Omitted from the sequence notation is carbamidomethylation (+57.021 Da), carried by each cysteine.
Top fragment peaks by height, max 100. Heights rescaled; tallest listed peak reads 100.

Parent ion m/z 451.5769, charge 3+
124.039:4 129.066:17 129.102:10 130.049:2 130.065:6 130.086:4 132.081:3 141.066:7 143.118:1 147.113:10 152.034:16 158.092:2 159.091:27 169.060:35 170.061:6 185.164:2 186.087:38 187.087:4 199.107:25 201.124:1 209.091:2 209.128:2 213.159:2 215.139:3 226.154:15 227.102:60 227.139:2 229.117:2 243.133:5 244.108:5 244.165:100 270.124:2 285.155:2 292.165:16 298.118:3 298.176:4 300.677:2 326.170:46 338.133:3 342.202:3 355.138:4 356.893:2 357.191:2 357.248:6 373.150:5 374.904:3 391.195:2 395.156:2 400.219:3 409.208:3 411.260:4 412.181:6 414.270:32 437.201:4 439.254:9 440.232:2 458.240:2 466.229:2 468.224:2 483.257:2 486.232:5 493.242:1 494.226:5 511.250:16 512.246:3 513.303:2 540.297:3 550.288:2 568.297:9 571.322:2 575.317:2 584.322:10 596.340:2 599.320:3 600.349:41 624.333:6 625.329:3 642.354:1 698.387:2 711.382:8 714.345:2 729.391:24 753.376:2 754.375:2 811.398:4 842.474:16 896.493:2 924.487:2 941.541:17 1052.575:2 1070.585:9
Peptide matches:
1. GQPEVLEWGLPK | firm, 99%
Modified residues: none; Calculated mass: 1351.7136 Da; Bonds covered: 10 of 11; Protein match: Zinc finger protein 44 (ZNF44, P15621); Position in protein: 36-47; Organism: Homo sapiens; Order not shown by the fragments: G1-Q2
Assignments:
129.102  y1-H2O
130.086  y1-NH3
147.113  y1
158.092  a2
159.091  Imm-W
169.060  b2-NH3
185.164  internal VL-CO
186.087  b2
199.107  internal PE-CO
201.124  internal EV-CO
209.091  internal PE-H2O
213.159  internal VL
215.139  internal LE-CO
226.154  y2-H2O
227.102  internal PE
227.139  y2-NH3
229.117  internal EV
243.133  internal LE
244.108  internal WG
244.165  y2
292.165  y5-NH3++
300.677  y5++
326.170  internal PEV
342.202  internal EVL
355.138  internal EWG-H2O
357.191  internal WGL
357.248  y3
373.150  internal EWG
395.156  b4-NH3
412.181  b4
414.270  y4
439.254  internal PEVL
483.257  a5
486.232  internal LEWG
493.242  b5-H2O
494.226  b5-NH3
511.250  b5
568.297  internal PEVLE
575.317  y10-H2O++
584.322  y10++
596.340  a6
600.349  y5
624.333  b6
711.382  y6-H2O
729.391  y6
753.376  b7
754.375  internal PEVLEW
842.474  y7
941.541  y8
1052.575  y9-H2O
1070.585  y9

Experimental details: Source organism: Homo sapiens. Proteins were proteolysed with trypsin. Note that fragmentation was by HCD.